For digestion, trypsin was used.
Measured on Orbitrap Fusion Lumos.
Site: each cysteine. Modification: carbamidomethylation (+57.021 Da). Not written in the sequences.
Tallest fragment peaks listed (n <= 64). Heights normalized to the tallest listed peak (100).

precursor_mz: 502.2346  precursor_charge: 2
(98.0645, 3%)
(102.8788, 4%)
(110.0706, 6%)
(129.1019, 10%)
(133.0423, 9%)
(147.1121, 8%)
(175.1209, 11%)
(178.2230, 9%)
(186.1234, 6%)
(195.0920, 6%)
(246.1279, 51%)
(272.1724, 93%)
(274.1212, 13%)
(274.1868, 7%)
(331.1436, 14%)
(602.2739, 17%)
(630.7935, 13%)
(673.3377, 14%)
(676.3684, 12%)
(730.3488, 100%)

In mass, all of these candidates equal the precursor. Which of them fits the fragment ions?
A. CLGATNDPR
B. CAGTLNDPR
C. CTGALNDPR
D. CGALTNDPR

Select A (CLGATNDPR).

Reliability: confident
Labelled peaks: a1 at 133.0423; y1 at 175.1209; a2 at 246.1279; y2 at 272.1724; b2 at 274.1212; b3 at 331.1436; y6 at 673.3377; y7 at 730.3488